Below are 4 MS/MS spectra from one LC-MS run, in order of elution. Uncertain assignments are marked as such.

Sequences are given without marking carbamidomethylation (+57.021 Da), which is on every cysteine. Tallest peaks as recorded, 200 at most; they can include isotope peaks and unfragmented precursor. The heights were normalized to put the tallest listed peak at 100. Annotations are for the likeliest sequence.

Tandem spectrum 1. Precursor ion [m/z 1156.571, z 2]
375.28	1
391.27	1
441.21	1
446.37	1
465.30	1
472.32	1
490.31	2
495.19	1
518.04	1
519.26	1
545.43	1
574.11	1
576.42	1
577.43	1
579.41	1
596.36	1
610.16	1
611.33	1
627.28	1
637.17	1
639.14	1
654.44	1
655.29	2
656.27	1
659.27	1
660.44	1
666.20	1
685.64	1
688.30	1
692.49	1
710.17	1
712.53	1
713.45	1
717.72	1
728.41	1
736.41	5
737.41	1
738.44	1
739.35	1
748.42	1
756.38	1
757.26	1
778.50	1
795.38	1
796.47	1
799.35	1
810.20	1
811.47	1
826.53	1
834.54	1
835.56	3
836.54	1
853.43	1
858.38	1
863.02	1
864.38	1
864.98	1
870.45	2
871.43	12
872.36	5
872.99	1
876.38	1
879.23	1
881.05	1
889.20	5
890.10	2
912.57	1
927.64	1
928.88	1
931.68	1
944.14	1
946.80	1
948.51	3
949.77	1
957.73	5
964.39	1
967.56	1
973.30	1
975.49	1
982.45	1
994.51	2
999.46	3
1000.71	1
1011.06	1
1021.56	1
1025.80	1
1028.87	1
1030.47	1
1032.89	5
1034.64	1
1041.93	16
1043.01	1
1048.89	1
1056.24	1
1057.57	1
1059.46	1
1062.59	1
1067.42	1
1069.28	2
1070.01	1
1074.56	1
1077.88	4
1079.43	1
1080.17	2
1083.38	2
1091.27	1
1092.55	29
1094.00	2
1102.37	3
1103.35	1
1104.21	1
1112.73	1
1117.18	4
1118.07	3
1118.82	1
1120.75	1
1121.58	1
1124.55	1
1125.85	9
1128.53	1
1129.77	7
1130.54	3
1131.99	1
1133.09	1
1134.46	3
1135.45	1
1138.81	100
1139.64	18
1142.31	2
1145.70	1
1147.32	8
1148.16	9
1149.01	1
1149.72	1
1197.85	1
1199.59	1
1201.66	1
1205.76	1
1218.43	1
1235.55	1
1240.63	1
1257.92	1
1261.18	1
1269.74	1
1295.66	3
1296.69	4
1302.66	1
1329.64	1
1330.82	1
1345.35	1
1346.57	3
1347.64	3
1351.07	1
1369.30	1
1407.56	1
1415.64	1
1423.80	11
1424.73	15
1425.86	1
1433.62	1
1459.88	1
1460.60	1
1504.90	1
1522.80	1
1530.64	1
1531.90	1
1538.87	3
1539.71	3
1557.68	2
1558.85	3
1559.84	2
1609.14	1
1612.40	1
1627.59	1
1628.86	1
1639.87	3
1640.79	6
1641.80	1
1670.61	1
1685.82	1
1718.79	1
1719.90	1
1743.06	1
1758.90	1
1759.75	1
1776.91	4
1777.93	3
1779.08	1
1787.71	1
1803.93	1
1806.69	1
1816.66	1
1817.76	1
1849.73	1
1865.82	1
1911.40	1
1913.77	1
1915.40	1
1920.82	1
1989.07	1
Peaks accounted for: 655.29 = b6-17; 656.27 = b6-17 13C; 736.41 = y6; 737.41 = y6 13C; 835.56 = y7; 836.54 = y7 13C; 870.45 = b8-18; 871.43 = b8-17; 872.36 = b8-17 13C; 889.20 = y15^2; 948.51 = y8; 957.73 = y16^2; 999.46 = b9-17; 1041.93 = y18^2; 1147.32 = prec-18^2; 1295.66 = y11; 1346.57 = b12-17; 1347.64 = b12-17 13C; 1423.80 = y12; 1538.87 = y13; 1539.71 = y13 13C; 1558.85 = b14-17; 1559.84 = b14-17 13C; 1639.87 = y14; 1776.91 = y15; 1777.93 = y15 13C
First choice: QTPAHHTDKFAELVCSNSLR with an M+1 precursor
Posterior probability: 0.98
Lower-ranked matches: none in contention
PTMs: only the fixed ones | Backbone bonds with an ion: 10 of 19 | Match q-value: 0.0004

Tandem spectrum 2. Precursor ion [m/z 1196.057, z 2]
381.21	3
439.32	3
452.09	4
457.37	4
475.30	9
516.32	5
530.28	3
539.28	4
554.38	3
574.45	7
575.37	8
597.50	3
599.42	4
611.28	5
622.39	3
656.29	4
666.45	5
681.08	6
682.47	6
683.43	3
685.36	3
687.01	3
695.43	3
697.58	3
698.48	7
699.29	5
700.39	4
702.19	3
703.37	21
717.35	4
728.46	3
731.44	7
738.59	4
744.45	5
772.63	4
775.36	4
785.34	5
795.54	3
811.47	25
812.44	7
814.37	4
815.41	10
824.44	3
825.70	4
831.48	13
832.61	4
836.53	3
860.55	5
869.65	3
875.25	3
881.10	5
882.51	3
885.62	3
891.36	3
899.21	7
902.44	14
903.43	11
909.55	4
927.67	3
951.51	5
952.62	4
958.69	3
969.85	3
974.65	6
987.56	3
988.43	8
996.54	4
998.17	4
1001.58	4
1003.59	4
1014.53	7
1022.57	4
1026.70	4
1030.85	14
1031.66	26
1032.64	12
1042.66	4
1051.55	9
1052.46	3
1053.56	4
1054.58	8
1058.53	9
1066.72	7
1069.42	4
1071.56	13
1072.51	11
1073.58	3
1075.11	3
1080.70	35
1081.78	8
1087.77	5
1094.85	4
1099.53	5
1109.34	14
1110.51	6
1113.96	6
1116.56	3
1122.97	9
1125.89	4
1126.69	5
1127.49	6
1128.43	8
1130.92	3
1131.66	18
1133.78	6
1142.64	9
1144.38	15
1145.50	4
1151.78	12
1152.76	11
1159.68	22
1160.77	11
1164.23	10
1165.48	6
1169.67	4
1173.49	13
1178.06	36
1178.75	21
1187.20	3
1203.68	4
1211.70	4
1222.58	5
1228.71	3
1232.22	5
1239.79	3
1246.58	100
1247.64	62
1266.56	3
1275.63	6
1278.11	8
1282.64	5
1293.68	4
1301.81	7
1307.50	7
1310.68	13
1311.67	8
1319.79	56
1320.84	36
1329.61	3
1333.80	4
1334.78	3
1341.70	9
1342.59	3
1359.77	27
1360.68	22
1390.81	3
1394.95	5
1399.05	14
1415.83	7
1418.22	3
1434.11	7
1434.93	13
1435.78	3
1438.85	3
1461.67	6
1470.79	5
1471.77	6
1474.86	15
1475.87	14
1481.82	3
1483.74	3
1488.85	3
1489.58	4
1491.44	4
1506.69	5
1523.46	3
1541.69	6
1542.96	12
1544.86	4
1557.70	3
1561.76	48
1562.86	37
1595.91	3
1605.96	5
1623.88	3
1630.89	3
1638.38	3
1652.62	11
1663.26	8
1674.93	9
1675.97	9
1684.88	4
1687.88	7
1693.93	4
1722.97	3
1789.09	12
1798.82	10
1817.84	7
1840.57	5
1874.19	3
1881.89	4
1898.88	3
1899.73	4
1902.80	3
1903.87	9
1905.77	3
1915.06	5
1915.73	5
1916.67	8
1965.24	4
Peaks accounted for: 457.37 = y4-18; 475.30 = y4; 703.37 = y6; 811.47 = b8-18; 831.48 = y7; 832.61 = y7 13C; 902.44 = y8; 1003.59 = a10; 1031.66 = y9 or b10; 1126.69 = b11-18; 1142.64 = y10-17; 1144.38 = b11; 1145.50 = b11 13C; 1159.68 = y10; 1160.77 = y10 13C; 1228.71 = y11-18; 1246.58 = y11; 1247.64 = y11 13C; 1341.70 = b13-18 or y12-18; 1359.77 = y12 or b13; 1470.79 = b14-18; 1471.77 = b14-17; 1474.86 = y13; 1475.87 = y13 13C; 1488.85 = b14; 1541.69 = b15-18; 1561.76 = y14; 1562.86 = y14 13C; 1674.93 = y15; 1675.97 = y15 13C; 1687.88 = b16; 1789.09 = y16; 1798.82 = b17-18; 1898.88 = b18-17; 1899.73 = b18-17 13C
First choice: EEASANNLSDISQEAQEVQEAK with an M+1 precursor
Posterior probability: 0.99
Lower-ranked matches: none in contention
PTMs: none | Backbone bonds with an ion: 10 of 21 | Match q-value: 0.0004

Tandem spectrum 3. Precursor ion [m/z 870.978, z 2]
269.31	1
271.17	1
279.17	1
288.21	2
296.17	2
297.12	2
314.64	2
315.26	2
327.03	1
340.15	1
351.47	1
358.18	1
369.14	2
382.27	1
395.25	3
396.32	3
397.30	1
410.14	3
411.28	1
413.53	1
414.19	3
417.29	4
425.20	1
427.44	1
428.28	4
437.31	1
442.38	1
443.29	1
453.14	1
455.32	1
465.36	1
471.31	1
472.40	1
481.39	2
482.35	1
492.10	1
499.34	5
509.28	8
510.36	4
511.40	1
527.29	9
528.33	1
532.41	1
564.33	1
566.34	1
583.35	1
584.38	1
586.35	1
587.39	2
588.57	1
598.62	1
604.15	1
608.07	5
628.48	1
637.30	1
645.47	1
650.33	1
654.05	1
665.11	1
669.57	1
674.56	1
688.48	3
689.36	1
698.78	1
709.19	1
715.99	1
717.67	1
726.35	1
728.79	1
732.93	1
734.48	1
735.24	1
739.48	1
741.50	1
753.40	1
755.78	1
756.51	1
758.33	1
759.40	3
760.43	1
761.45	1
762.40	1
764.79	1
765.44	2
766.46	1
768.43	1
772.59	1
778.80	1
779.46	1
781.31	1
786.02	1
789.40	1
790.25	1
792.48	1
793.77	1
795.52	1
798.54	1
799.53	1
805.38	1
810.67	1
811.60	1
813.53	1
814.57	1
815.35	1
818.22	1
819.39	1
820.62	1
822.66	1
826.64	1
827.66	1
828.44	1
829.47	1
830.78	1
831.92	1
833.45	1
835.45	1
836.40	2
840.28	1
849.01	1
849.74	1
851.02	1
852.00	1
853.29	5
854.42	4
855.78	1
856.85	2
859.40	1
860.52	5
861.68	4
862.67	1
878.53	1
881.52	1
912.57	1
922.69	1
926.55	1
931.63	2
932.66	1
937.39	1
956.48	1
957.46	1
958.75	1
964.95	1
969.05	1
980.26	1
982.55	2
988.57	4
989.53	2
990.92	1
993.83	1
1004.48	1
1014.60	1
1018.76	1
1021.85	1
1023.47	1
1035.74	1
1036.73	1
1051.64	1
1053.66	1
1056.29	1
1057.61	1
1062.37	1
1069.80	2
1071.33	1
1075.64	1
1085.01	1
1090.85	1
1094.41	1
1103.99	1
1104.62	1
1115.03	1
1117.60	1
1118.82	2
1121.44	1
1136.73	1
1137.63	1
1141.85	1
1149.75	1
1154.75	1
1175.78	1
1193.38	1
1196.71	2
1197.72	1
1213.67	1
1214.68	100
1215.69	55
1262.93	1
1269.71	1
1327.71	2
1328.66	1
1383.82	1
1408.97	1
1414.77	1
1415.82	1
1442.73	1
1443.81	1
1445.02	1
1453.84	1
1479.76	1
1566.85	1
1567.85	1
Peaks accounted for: 414.19 = b4; 499.34 = a5; 509.28 = b5-18; 527.29 = b5; 528.33 = b5 13C; 608.07 = y12^2; 688.48 = y6; 689.36 = y6 13C; 759.40 = y7; 760.43 = y7 13C; 860.52 = y8; 931.63 = y9; 932.66 = y9 13C; 988.57 = y10; 989.53 = y10 13C; 1196.71 = y12-18; 1197.72 = y12-18 13C; 1214.68 = y12; 1215.69 = y12 13C
First choice: LVNSLPQ[Deamidated]GATATDLALR
Posterior probability: 0.95
Lower-ranked matches: none in contention
PTMs: deamidation on Q7 | Backbone bonds with an ion: 7 of 16 | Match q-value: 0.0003

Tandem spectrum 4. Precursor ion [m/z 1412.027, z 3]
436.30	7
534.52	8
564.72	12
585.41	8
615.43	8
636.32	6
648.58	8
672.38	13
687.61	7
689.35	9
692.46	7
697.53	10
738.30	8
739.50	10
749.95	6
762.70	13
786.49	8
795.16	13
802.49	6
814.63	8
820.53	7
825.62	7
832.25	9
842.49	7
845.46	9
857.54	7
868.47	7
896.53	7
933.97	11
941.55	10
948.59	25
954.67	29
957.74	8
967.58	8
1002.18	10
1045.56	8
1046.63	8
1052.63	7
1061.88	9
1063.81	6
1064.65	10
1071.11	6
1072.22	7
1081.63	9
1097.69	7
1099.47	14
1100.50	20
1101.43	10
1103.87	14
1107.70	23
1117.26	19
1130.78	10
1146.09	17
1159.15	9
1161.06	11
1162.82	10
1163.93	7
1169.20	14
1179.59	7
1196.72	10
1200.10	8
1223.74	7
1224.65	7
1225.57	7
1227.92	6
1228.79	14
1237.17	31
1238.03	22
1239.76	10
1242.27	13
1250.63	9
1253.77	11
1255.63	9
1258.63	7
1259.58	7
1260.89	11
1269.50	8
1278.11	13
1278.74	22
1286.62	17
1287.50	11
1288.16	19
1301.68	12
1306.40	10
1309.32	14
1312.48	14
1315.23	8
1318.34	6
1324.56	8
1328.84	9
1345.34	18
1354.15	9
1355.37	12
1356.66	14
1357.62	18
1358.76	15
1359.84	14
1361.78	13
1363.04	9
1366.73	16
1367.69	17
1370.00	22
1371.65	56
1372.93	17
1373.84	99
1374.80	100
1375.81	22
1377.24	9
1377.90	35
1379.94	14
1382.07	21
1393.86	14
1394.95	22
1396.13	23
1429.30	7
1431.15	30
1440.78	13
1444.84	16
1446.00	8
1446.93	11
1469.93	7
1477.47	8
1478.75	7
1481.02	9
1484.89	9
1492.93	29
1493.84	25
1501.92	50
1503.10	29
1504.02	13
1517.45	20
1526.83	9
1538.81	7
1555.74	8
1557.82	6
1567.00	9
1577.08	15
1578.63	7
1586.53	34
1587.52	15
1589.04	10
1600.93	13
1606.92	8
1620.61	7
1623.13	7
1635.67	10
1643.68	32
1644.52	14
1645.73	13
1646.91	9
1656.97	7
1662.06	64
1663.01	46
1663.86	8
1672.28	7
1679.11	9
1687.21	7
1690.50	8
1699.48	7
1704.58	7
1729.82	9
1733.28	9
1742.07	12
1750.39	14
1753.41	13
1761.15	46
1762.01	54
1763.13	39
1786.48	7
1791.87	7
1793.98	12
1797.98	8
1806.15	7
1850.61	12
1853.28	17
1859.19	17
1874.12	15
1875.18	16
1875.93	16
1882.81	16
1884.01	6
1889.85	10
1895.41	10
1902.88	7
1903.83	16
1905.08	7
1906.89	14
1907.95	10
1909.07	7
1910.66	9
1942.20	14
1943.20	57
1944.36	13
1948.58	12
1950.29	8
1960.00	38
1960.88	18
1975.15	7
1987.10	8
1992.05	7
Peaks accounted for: 687.61 = y13^2; 692.46 = y6; 820.53 = y7; 948.59 = y9; 954.67 = b17^2 or b26^3; 1063.81 = y10; 1117.26 = b20^2; 1162.82 = y11; 1163.93 = y11 13C; 1361.78 = b12-17; 1371.65 = y26^2; 1373.84 = y13; 1374.80 = y13 13C; 1444.84 = y14; 1446.00 = y14 13C; 1501.92 = y15; 1503.10 = y15 13C; 1586.53 = b29^2; 1606.92 = b14; 1643.68 = b30^2; 1662.06 = y16; 1663.01 = y16 13C; 1761.15 = y17; 1762.01 = y17 13C; 1874.12 = y18; 1875.18 = y18 13C; 1943.20 = y36^2
First choice: HPDADKLN[Deamidated]VCQVDIGEDEPVQIVCGAPNVDAGQYVIVAK
Posterior probability: 0.25
Lower-ranked matches: HPDADKLNVCQ[Deamidated]VDIGEDEPVQIVCGAPNVDAGQYVIVAK, probability 0.15; HPDADKLNVCQVDIGEDEPVQIVCGAPN[Deamidated]VDAGQYVIVAK, probability 0.15; HPDADKLNVCQVDIGEDEPVQIVCGAPNVDAGQYVIVAK with an M+1 precursor, probability 0.10

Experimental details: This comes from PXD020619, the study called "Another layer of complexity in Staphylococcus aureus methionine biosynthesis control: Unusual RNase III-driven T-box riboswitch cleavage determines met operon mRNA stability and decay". The sample was prepared from Staphylococcus aureus subsp. aureus str. Newman. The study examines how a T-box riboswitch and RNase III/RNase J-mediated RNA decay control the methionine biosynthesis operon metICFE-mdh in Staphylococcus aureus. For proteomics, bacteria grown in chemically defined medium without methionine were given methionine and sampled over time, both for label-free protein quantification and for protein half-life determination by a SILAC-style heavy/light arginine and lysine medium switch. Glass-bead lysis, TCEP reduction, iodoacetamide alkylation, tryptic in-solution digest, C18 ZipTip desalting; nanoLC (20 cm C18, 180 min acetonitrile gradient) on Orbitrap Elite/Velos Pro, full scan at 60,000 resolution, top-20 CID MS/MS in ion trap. The sample: strain: Newman; material: cells; medium: chemically defined medium without methionine; treatment: methionine addition after methionine deprivation; dose: 10 mM methionine; time: 240 min after methionine addition; method: Orbitrap Elite, label-free. Proteolysis was carried out with trypsin. Note that fragmentation was by CID. The fragment scans are low resolution (about ±0.5 m/z).